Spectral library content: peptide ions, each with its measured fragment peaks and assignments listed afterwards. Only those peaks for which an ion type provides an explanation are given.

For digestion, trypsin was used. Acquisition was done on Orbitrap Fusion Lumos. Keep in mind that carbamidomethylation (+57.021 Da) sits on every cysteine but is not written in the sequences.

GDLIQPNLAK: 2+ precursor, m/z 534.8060
101.070; 6 <imm Q>
129.102; 8 <y1-H2O>
147.113; 7 <y1>
173.056; 5 <b2>
201.123; 8 <y2-NH3>
218.150; 11 <y2>
286.140; 58 <b3>
325.188; 13 <internal PNL>
331.235; 7 <y3>
371.229; 7 <a4>
396.224; 8 <internal PNLA>
399.221; 10 <b4>
445.275; 8 <y4>
542.329; 100 <y5>
606.321; 8 <b6-H2O>
653.362; 77 <y6-NH3>
670.392; 27 <y6>
783.474; 30 <y7>
Match confidence: 99%

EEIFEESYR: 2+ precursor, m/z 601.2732
102.055; 5 <a1>
120.081; 100 <imm F>
175.119; 10 <y1>
231.097; 15 <a2>
241.082; 11 <b2-H2O>
259.092; 21 <b2>
354.165; 4 <b3-H2O>
425.214; 11 <y3>
554.257; 25 <y4>
665.286; 5 <y5-H2O>
683.299; 36 <y5>
830.367; 62 <y6>
943.450; 22 <y7>
Match confidence: 99%

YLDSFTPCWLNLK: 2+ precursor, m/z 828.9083
120.081; 17 <imm F>
129.101; 6 <y1-H2O>
133.043; 4 <imm C(cam)>
136.076; 100 <imm Y>
147.112; 10 <y1>
159.091; 4 <imm W>
203.065; 6 <internal DS>
229.118; 5 <internal LD>
230.095; 5 <internal PC-CO>
249.159; 83 <a2>
258.089; 19 <internal PC>
260.195; 8 <y2>
277.154; 20 <b2>
318.144; 4 <internal SFT-H2O>
336.152; 5 <internal SFT>
357.214; 7 <y3-NH3>
374.237; 18 <y3>
392.182; 15 <b3>
444.168; 22 <internal PCW>
461.200; 8 <b4-H2O>
465.745; 5 <y7(2+)>
487.323; 11 <y4>
557.253; 11 <internal PCWL>
626.274; 4 <b5>
671.293; 14 <internal PCWLN>
673.400; 13 <y5>
784.379; 21 <internal PCWLNL>
833.434; 5 <y6>
930.486; 87 <y7>
1031.531; 39 <y8>
1178.600; 13 <y9>
1265.637; 8 <y10>
1380.660; 22 <y11>
Match confidence: 99%

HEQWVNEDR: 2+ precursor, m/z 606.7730
101.070; 2 <imm Q>
110.071; 92 <imm H>
158.092; 3 <y1-NH3>
159.091; 3 <imm W>
175.119; 35 <y1>
239.113; 31 <a2>
249.097; 18 <b2-H2O>
258.109; 3 <internal EQ>
267.108; 73 <b2>
273.119; 3 <y2-NH3>
290.145; 17 <y2>
377.155; 33 <b3-H2O>
395.166; 10 <b3>
402.158; 2 <y3-NH3>
419.186; 3 <y3>
516.206; 5 <y4-NH3>
533.232; 18 <y4>
553.246; 3 <a4>
581.245; 5 <b4>
632.299; 23 <y5>
680.308; 4 <b5>
818.378; 50 <y6>
923.406; 2 <b7>
929.414; 20 <y7-NH3>
946.435; 100 <y7>
1057.465; 11 <y8-H2O>
1075.477; 88 <y8>
Match confidence: 99%